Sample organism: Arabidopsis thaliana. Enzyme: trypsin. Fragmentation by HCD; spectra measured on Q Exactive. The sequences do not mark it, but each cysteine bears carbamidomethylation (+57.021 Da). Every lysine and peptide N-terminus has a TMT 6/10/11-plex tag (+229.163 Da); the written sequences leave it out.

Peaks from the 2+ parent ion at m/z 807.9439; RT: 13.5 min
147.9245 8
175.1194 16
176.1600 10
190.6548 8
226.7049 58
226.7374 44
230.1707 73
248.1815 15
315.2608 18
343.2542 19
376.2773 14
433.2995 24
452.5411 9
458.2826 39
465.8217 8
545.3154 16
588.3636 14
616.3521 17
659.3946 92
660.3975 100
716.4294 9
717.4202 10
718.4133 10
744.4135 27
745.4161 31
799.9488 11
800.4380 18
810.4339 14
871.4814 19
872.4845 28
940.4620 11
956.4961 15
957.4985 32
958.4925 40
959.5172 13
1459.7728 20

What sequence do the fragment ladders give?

Precursor m/z 807.9439, charge 2+, neutral mass 1613.873 Da.

y series | from C-terminus | start H2O + H+ (19.018):
y1 376.2773: +357.2595 = K(+229.16)
y2 433.2995: +57.0222 = G
y4 659.3946: +226.0951 = tentatively E + P, order unknown
y6 871.4814: +212.0868 = tentatively D + P, order unknown
The last y ion falls 743.40 short of MH+, which corresponds to an unread stretch

The b series goes from the N-terminus, and its starting value is a proton (1.007):
b1 343.2542: +342.2469 = L/I with the terminal +229.16
b2 458.2826: +115.0284 = D
b3 545.3154: +87.0328 = S
b4 616.3521: +71.0367 = A
b5 744.4135: +128.0614 = Q
b7 956.4961: +212.0826 = tentatively D + P, order unknown

Reading, N- to C-terminus: LDSAQ{212.0826}{226.0951}GK (unresolved stretches are given as masses). Read L as L or I.

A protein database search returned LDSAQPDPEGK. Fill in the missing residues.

PD accounts for the 212.0826 gap (calc. 212.080).
PE accounts for the 226.0951 gap (calc. 226.095).
Its calculated mass is 1613.867 Da, and the precursor gives 1613.873.

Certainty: 90%
Matched peaks: y1+ = 376.2773, y2+ = 433.2995, y4+ = 659.3946, y6+ = 871.4814, b1+ = 343.2542, b2+ = 458.2826, b3+ = 545.3154, b4+ = 616.3521, b5+ = 744.4135, b7+ = 956.4961, a1+ = 315.2608, a4+ = 588.3636, tag ion = 230.1707